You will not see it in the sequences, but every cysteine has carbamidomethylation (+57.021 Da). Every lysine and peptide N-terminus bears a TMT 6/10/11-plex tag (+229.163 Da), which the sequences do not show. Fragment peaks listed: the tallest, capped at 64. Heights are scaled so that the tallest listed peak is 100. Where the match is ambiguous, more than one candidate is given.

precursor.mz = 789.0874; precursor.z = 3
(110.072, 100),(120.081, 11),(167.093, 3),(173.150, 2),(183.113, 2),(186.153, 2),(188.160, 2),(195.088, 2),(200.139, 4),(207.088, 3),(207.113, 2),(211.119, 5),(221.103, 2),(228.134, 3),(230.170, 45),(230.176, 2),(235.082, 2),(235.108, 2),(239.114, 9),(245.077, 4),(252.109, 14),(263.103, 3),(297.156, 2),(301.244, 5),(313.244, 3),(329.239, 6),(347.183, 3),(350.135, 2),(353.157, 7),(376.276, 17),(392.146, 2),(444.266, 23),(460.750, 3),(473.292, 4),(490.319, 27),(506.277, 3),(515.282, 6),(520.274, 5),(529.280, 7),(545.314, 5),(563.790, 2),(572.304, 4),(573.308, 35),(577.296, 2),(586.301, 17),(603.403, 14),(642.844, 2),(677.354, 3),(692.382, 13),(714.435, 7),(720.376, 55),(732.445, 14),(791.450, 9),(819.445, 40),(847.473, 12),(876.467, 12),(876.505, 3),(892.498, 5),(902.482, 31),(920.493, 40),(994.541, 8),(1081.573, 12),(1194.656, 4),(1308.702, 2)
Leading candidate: VDEFVTHNLSFDEINK (99%)
Mods: only the fixed ones
Chemical formula: C101[13C]8H167N23[15N]2O33
Monoisotopic mass: 2364.2367 Da
Explained intensity: 91%
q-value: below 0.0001
Source protein: Alcohol dehydrogenase class-3 (ADH5, P11766)
Peaks accounted for:
(110.072, 100) = immonium H,(120.081, 11) = immonium F,(167.093, 3) = ?,(173.150, 2) = ?,(183.113, 2) = ?,(186.153, 2) = ?,(188.160, 2) = ?,(195.088, 2) = ?,(200.139, 4) = internal NL-CO,(207.088, 3) = ?,(207.113, 2) = internal SF-CO,(211.119, 5) = internal TH-CO,(221.103, 2) = internal TH-H2O,(228.134, 3) = internal NL,(230.170, 45) = tag ion,(230.176, 2) = ?,(235.082, 2) = ?,(235.108, 2) = internal SF,(239.114, 9) = internal TH,(245.077, 4) = internal DE,(252.109, 14) = internal HN,(263.103, 3) = internal FD,(297.156, 2) = ?,(301.244, 5) = a1,(313.244, 3) = ?,(329.239, 6) = b1,(347.183, 3) = ?,(350.135, 2) = internal SFD,(353.157, 7) = internal THN,(376.276, 17) = y1,(392.146, 2) = internal DEF,(444.266, 23) = b2,(460.750, 3) = ?,(473.292, 4) = y2-NH3,(490.319, 27) = y2,(506.277, 3) = ?,(515.282, 6) = ?,(520.274, 5) = b7-H2O²⁺,(529.280, 7) = b7²⁺,(545.314, 5) = a3,(563.790, 2) = ?,(572.304, 4) = ?,(573.308, 35) = b3,(577.296, 2) = b8-H2O²⁺,(586.301, 17) = b8²⁺,(603.403, 14) = y3,(642.844, 2) = b9²⁺,(677.354, 3) = b10-H2O²⁺,(692.382, 13) = a4,(714.435, 7) = y4-H2O,(720.376, 55) = b4,(732.445, 14) = y4,(791.450, 9) = a5,(819.445, 40) = b5,(847.473, 12) = y5,(876.467, 12) = ?,(876.505, 3) = ?,(892.498, 5) = a6,(902.482, 31) = b6-H2O,(920.493, 40) = b6,(994.541, 8) = y6,(1081.573, 12) = y7,(1194.656, 4) = y8,(1308.702, 2) = y9

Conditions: Material from Homo sapiens was analysed. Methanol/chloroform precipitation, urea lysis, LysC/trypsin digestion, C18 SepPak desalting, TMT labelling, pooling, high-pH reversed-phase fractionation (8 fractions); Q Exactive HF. Conditions of this sample: run type: fraction series; material: cells; fraction: 4. Proteolysis was carried out with trypsin. Instrument and fragmentation method: Q Exactive HF, HCD.